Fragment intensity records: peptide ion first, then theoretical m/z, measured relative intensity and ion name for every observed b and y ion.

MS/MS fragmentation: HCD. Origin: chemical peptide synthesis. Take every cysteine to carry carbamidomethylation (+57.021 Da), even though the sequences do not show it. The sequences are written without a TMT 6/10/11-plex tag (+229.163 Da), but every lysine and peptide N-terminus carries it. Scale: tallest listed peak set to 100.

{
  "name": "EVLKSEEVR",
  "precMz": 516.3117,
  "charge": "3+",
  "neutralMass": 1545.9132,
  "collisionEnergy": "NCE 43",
  "msms": [[175.119, 81, "y1"], [274.187, 100, "y2"], [359.213, 34, "b1"], [403.230, 13, "y3"], [458.281, 26, "b2"], [464.815, 20, "b4(2+)"], [488.785, 4, "y6(2+)"], [508.331, 13, "b5(2+)"], [532.273, 3, "y4"], [545.327, 7, "y7(2+)"], [571.365, 14, "b3"], [572.853, 39, "b6(2+)"], [594.861, 12, "y8(2+)"], [619.305, 8, "y5"], [637.374, 34, "b7(2+)"]]
}

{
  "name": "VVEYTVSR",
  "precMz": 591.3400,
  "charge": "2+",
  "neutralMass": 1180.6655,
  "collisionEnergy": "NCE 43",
  "msms": [[175.119, 99, "y1"], [262.151, 22, "y2"], [329.239, 77, "b1"], [361.219, 11, "y3"], [427.224, 2, "y7(2+)"], [428.307, 42, "b2"], [462.267, 9, "y4"], [557.350, 100, "b3"], [625.330, 36, "y5"], [720.413, 47, "b4"], [754.373, 10, "y6"], [821.461, 32, "b5"], [853.441, 24, "y7"], [920.529, 3, "b6"]]
}

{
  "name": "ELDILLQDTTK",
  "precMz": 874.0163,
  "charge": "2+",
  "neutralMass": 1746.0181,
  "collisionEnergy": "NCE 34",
  "msms": [[359.213, 38, "b1"], [376.276, 29, "y1"], [472.297, 19, "b2"], [477.323, 14, "y2"], [578.371, 62, "y3"], [587.324, 100, "b3"], [693.398, 24, "y4"], [700.408, 38, "b4"], [813.492, 43, "b5"], [821.457, 29, "y5"], [926.576, 24, "b6"], [934.541, 29, "y6"], [1047.625, 19, "y7"], [1054.635, 10, "b7"], [1160.709, 19, "y8"], [1169.661, 19, "b8"], [1275.736, 5, "y9"], [1388.820, 5, "y10"]]
}

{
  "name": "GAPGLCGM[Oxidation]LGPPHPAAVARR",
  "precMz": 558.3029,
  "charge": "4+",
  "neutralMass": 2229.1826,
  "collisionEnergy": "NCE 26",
  "msms": [[175.119, 2, "y1"], [357.877, 6, "y10(3+)"], [358.229, 8, "b2"], [370.730, 2, "y7(2+)"], [376.884, 3, "y11(3+)"], [414.579, 3, "y12(3+)"], [439.259, 1, "y8(2+)"], [463.591, 6, "y13(3+)"], [482.598, 6, "y14(3+)"], [487.786, 3, "y9(2+)"], [512.303, 24, "b4"], [535.942, 21, "y15(3+)"], [536.312, 48, "y10(2+)"], [564.823, 100, "y11(2+)"], [573.636, 2, "y16(3+)"], [621.365, 49, "y12(2+)"], [625.387, 40, "b5"], [694.883, 11, "y13(2+)"], [723.393, 39, "y14(2+)"], [785.418, 11, "b6"], [803.409, 10, "y15(2+)"], [842.439, 9, "b7"], [989.475, 5, "b8"]]
}

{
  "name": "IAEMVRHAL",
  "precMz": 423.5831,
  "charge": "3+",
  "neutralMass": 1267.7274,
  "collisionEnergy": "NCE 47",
  "msms": [[132.102, 30, "y1"], [203.139, 6, "y2"], [340.198, 11, "y3"], [343.254, 100, "b1"], [414.291, 79, "b2"], [465.276, 9, "b6(2+)"], [496.299, 12, "y4"], [543.334, 91, "b3"], [595.367, 7, "y5"], [674.374, 31, "b4"], [726.408, 3, "y6"], [773.443, 9, "b5"], [926.488, 2, "y8"]]
}

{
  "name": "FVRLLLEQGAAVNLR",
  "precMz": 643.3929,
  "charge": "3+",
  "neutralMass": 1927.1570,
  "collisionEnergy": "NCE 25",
  "msms": [[175.119, 53, "y1"], [288.203, 8, "y2"], [316.708, 17, "b3(2+)"], [373.250, 4, "b4(2+)"], [377.239, 6, "b1"], [402.246, 8, "y3"], [414.738, 5, "y8(2+)"], [429.792, 12, "b5(2+)"], [476.307, 3, "b2"], [479.259, 2, "y9(2+)"], [486.334, 13, "b6(2+)"], [501.314, 12, "y4"], [535.801, 2, "y10(2+)"], [550.855, 100, "b7(2+)"], [572.352, 18, "y5"], [614.884, 34, "b8(2+)"], [678.914, 24, "b10(2+)"], [700.410, 42, "y7"], [714.432, 41, "b11(2+)"], [763.966, 26, "b12(2+)"], [776.470, 5, "y14(2+)"], [820.988, 47, "b13(2+)"], [828.469, 43, "y8"], [877.530, 24, "b14(2+)"], [957.511, 14, "y9"], [1070.595, 8, "y10"], [1100.703, 3, "b7"], [1183.679, 4, "y11"], [1296.763, 3, "y12"]]
}

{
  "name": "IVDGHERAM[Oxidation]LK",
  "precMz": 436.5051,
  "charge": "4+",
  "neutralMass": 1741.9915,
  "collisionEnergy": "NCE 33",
  "msms": [[343.254, 41, "b1"], [346.196, 6, "b7(3+)"], [354.220, 2, "y4(2+)"], [369.875, 6, "b8(3+)"], [376.219, 9, "b5(2+)"], [376.276, 67, "y1"], [377.216, 44, "y7(3+)"], [396.224, 70, "y8(3+)"], [418.887, 9, "b9(3+)"], [434.566, 5, "y9(3+)"], [440.740, 2, "b6(2+)"], [442.323, 25, "b2"], [456.582, 1, "b10(3+)"], [467.589, 3, "y10(3+)"], [489.360, 21, "y2"], [496.792, 97, "y6(2+)"], [518.790, 3, "b7(2+)"], [554.309, 5, "b8(2+)"], [557.350, 100, "b3"], [565.321, 16, "y7(2+)"], [593.832, 15, "y8(2+)"], [614.371, 45, "b4"], [627.827, 7, "b9(2+)"], [651.345, 10, "y9(2+)"], [684.369, 1, "b10(2+)"], [700.880, 6, "y10(2+)"], [707.432, 2, "y4"]]
}

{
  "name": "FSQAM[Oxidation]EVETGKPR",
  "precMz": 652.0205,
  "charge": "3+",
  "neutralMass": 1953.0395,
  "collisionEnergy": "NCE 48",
  "msms": [[175.119, 53, "y1"], [272.172, 77, "y2"], [315.218, 2, "y3(2+)"], [343.729, 38, "y4(2+)"], [377.239, 83, "b1"], [394.253, 44, "y5(2+)"], [458.774, 5, "y6(2+)"], [464.271, 79, "b2"], [508.309, 17, "y7(2+)"], [572.830, 3, "y8(2+)"], [592.329, 100, "b3"], [629.430, 3, "y3"], [663.366, 67, "b4"], [686.451, 15, "y4"], [787.499, 24, "y5"], [810.402, 3, "b5"], [916.541, 18, "y6"], [1015.610, 11, "y7"], [1144.652, 6, "y8"], [1577.815, 1, "y12"]]
}

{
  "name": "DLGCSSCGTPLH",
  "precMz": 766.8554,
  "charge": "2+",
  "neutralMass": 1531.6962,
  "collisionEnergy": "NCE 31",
  "msms": [[156.077, 100, "y1"], [269.161, 7, "y2"], [345.197, 10, "b1"], [366.214, 44, "y3"], [458.281, 6, "b2"], [467.261, 2, "y4"], [515.303, 4, "b3"], [524.283, 2, "y5"], [675.333, 7, "b4"], [684.313, 2, "y6"], [762.365, 6, "b5"], [849.397, 8, "b6"], [1009.428, 7, "b7"], [1066.449, 10, "b8"], [1075.430, 2, "y10"], [1167.497, 35, "b9"], [1188.514, 2, "y11"], [1264.550, 1, "b10"], [1377.634, 19, "b11"]]
}